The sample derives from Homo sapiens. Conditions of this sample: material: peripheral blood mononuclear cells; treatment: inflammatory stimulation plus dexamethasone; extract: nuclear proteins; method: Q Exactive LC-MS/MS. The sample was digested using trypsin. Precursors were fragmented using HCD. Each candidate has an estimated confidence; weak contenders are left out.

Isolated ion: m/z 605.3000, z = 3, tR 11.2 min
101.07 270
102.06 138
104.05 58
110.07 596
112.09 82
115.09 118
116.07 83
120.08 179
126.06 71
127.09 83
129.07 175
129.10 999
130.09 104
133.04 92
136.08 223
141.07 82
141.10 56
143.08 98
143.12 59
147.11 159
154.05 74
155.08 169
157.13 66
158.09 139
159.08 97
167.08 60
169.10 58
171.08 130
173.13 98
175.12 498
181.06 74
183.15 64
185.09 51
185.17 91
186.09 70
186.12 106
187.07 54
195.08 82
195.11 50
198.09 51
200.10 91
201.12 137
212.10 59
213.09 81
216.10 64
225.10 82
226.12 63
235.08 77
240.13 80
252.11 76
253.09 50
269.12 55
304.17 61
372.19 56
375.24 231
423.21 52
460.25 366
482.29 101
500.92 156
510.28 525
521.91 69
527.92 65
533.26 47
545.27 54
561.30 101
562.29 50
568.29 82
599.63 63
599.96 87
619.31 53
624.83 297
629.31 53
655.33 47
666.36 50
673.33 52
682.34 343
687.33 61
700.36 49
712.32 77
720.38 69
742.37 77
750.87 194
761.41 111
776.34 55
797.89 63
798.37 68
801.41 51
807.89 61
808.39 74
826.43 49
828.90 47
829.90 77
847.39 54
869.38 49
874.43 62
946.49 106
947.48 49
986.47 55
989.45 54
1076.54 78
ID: GAANHDLTDTTRADLSR
Confidence in the match: very high
Mods: none
Formula: C72H120N26O29
Monoisotopic mass: 1812.8715 Da
Bonds covered: 10 of 16
From protein: DISP complex protein LRCH3 (LRCH3, Q96II8)
Residues: 75-91
Taxon: Homo sapiens
Order not shown by the fragments: G1-A2, T8-D9, T10-R12, A13-D14, L15-S16
Annotation:
- imm(H), 110.07
- y1, 175.12
- y8^2+, 460.25
- y12^2+, 682.34
- y11^2+, 624.83
- a2, 101.07
- y3, 375.24
- y13^2+, 750.87
- b2, 129.07
- y1-NH3, 158.09
- y5, 561.30
- b3, 200.10
- precursor-NH3^3+ isotope, 599.96
- y10^2+, 568.29
- imm(R-NH3), 112.09
- y14^2+ isotope, 808.39
- precursor-NH3^3+, 599.63
- y14^2+, 807.89
- y12-H2O^2+, 673.33